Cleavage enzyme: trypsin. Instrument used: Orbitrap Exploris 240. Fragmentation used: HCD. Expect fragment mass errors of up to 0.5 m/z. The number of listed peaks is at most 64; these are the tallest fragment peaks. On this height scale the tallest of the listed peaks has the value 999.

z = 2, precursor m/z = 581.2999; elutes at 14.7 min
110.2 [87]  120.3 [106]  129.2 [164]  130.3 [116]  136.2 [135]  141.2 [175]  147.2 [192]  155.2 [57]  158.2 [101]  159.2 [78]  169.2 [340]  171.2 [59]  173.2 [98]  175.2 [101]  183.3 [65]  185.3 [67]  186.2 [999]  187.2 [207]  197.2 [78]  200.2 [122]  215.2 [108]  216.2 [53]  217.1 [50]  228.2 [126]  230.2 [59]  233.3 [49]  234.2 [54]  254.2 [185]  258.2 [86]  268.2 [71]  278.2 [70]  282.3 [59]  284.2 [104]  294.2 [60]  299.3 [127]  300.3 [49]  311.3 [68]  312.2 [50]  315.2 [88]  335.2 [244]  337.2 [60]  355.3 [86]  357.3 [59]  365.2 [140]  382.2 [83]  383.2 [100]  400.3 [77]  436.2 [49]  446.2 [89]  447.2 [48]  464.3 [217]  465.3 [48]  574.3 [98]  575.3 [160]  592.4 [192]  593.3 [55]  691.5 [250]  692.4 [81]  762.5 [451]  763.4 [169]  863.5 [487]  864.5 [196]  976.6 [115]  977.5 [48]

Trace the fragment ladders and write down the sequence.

Precursor (2+) at m/z 581.2999: neutral mass 1160.585 Da.

Here is the y series, read from the C-terminus and starting from water plus a proton (19.018):
y1 147.2: +128.2 = K/Q
y2 278.2: +131.0 = M
y3 335.2: +57.0 = G
y4 464.3: +129.1 = E
y5 592.4: +128.1 = K/Q
y6 691.5: +99.1 = V
y7 762.5: +71.0 = A
y8 863.5: +101.0 = T
y9 976.6: +113.1 = L/I
From the last y ion up to MH+: 185.0 = a mass that would fit A + N, or G + K/Q

Stepping through the b ions from the N-terminus, beginning from a proton (1.007):
b2 186.2: +185.2 = a mass that would fit A + N, or G + K/Q
b3 299.3: +113.1 = L/I
b4 400.3: +101.0 = T

So far the sequence reads [185.2 Da]LTAV(K/Q)EGM(K/Q), with masses in place of the unread parts. Read L as L or I.

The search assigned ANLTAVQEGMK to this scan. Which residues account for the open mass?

AN accounts for the 185.2 gap (calc. 185.080).
Calculated mass 1160.586 Da; observed 1160.585 Da.

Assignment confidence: confident
Assignments: b(2) = 186.2 | y(8) = 863.5 | y(7) = 762.5 | b(2)-NH3 = 169.2 | y(6) = 691.5 | y(3) = 335.2 | y(4) = 464.3 | y(8) M+1 = 864.5 | y(1) = 147.2 | y(5) = 592.4 | y(7) M+1 = 763.4 | y(1)-H2O = 129.2 | y(5)-NH3 = 575.3 | b(3) = 299.3 | y(9) = 976.6 | a(2) = 158.2 | b(4)-NH3 = 383.2 | y(5)-H2O = 574.3 | y(4)-H2O = 446.2 | b(4)-H2O = 382.2 | y(6) M+1 = 692.4 | b(4) = 400.3 | y(2) = 278.2 | y(6)-H2O²⁺ = 337.2 | b(3)-NH3 = 282.3 | y(5) M+1 = 593.3 | y(9) M+1 = 977.5 | y(4) M+1 = 465.3